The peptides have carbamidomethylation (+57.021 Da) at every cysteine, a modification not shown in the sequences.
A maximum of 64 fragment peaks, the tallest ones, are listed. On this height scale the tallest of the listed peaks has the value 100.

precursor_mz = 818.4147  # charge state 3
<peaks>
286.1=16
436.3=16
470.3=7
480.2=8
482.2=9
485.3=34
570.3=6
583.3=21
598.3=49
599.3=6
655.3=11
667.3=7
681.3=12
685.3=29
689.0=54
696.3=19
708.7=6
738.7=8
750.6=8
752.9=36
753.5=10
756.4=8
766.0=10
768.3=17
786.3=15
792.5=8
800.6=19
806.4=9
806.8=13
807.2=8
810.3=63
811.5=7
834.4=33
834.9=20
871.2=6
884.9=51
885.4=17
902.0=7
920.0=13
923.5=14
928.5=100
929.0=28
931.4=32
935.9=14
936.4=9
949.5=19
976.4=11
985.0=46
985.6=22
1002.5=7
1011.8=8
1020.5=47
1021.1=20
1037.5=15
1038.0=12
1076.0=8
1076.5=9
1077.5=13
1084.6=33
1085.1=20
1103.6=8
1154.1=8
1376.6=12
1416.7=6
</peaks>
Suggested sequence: DAVQALSTYKPELNLNIM(+15.99)GMTK, probability 95%
Modified residues: oxidation on M18
Calculated mass: 2452.2342 Da
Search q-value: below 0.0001
Protein's organism: Prymnesium parvum
Observed mass: 2452.222 Da
Order not fixed by the main ion series: D1-A2, P11-L13
Peak assignments:
  286.1 b3
  436.3 y4
  485.3 b5
  570.3 a6
  583.3 y5
  598.3 b6
  599.3 b6 iso1
  667.3 b7-H2O
  685.3 b7
  689.0 y12++
  696.3 y6
  708.7 b13++
  752.9 y13++
  756.4 y20+++
  766.0 b14++
  786.3 b8
  792.5 y7-H2O
  810.3 y7
  811.5 y7 iso1
  834.4 y14++
  884.9 y15++
  920.0 y16-NH3++ or y16-H2O++
  923.5 y8
  928.5 y16++
  931.4 b9-H2O
  935.9 b17++
  949.5 b9
  985.0 y17++
  1020.5 y18++
  1037.5 y9
  1038.0 b19++
  1076.0 y19-NH3++ or y19-H2O++
  1077.5 b10
  1084.6 y19++
  1103.6 b20++
  1154.1 b21++
  1376.6 y12
  1416.7 b13

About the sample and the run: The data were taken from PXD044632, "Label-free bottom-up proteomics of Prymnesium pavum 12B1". Organism(s): Prymnesium parvum. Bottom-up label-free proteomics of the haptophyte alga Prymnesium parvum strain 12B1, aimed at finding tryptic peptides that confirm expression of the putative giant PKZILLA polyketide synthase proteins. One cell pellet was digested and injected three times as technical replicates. Experimental condition: strain: 12B1; material: lyophilized cell pellet; extract: tryptic peptides (urea/SDS lysate). The peptides come from proteins digested with trypsin. Instrument: Orbitrap Fusion; fragmentation: CID. Fragment masses are of low resolution, good to about 0.5 m/z.